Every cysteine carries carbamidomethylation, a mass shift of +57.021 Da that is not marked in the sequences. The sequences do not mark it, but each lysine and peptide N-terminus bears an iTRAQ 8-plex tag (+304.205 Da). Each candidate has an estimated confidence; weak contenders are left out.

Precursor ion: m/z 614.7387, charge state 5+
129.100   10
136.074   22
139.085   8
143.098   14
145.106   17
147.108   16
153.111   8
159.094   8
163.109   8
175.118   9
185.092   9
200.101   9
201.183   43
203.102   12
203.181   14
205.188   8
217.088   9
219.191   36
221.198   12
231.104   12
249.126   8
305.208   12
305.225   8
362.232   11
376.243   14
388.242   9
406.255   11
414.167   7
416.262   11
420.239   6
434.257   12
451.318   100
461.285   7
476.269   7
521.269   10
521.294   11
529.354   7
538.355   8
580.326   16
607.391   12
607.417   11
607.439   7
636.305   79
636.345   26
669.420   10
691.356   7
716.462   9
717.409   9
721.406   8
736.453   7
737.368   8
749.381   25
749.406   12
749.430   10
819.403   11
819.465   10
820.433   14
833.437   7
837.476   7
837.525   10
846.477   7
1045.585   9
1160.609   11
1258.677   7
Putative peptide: TN[+0.9840]DLAGDGTTTSVVLAQGLITEGVK, fairly high
Modifications: deamidation on N2; Molecular formula: C118[13C]14H225N33[15N]2O47; Error: -4.3 ppm; Explained intensity: 28%; Cleavages seen: 8 of 24; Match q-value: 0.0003; Neutral mass: 3068.657 Da
Fragment matches:
406.255  b1
451.318  y1
521.294  b2
607.417  y3
636.305  b3
721.406  a4
736.453  y4
749.406  b4
820.433  b5

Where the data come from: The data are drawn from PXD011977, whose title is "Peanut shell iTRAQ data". The sample was prepared from Arachis hypogaea. Sample conditions: run type: fraction series; material: shell; extract: high-pH reversed-phase peptide fraction; itraq channels: mixed treatment conditions. The sample was digested using trypsin. Tandem mass spectra were obtained on TripleTOF 5600.